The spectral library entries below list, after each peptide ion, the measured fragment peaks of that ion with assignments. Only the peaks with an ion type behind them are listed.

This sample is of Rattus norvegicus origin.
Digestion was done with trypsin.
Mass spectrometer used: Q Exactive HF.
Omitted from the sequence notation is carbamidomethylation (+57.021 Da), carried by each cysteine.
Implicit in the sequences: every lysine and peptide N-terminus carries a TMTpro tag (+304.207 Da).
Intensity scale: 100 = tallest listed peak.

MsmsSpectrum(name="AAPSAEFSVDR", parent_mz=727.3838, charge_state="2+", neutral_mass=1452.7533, peaks=[(1453.759,100,"precursor"),(175.119,21,"y1"),(1007.478,18,"y9"),(376.251,13,"b1"),(447.288,12,"b2"),(1078.515,11,"y10"),(831.452,11,"b6"),(623.314,9,"y5"),(702.410,4,"b5"),(120.081,4,"imm. F"),(348.256,3,"a1"),(305.214,3,"cleaved tag"),(273.119,3,"y2-NH3"),(718.380,2,"precursor-H2O++"),(385.171,2,"internal-PSAE"),(631.373,2,"b4"),(1065.553,2,"b8"),(978.521,2,"b7"),(1047.543,2,"b8-H2O"),(823.394,2,"y7"),(990.451,2,"y9-NH3"),(910.426,2,"y8"),(419.293,2,"a2"),(476.246,2,"y4")])
Est. probability: 99%

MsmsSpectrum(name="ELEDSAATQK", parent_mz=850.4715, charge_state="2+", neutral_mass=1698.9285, peaks=[(1699.934,100,"precursor"),(791.410,18,"b4"),(909.532,14,"y6"),(1020.516,13,"b7"),(434.257,12,"b1"),(680.426,11,"y3"),(451.320,11,"y1"),(949.479,11,"b6"),(751.463,9,"y4"),(878.442,7,"b5"),(676.383,7,"b3"),(1121.564,7,"b8"),(579.378,6,"y2"),(1249.621,6,"b9"),(1024.559,6,"y7"),(1266.686,6,"y9"),(547.341,5,"b2"),(305.214,5,"cleaved tag"),(822.501,5,"y5"),(1153.601,4,"y8"),(1103.553,4,"b8-H2O"),(1231.610,3,"b9-H2O"),(921.485,2,"a6"),(931.469,2,"b6-H2O"),(406.262,2,"a1"),(562.352,2,"y2-NH3")])
Est. probability: 99%

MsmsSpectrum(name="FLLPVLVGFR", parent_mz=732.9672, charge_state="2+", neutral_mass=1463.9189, peaks=[(1464.925,100,"precursor"),(678.451,21,"b3"),(787.482,19,"y7"),(565.366,12,"b2"),(1013.650,12,"y9"),(452.282,11,"b1"),(874.571,9,"b5"),(900.566,8,"y8"),(175.119,8,"y1"),(770.455,4,"y7-NH3"),(987.656,4,"b6"),(310.212,4,"internal-LPV"),(424.288,4,"a1"),(305.214,3,"cleaved tag"),(158.092,2,"y1-NH3"),(362.182,2,"y3-NH3"),(379.208,2,"y3"),(120.081,2,"imm. F"),(461.250,2,"y4-NH3"),(409.281,2,"internal-PVLV"),(591.361,2,"y5"),(650.456,2,"a3"),(478.277,2,"y4"),(305.161,2,"y2-NH3"),(537.372,1,"a2")])
Est. probability: 99%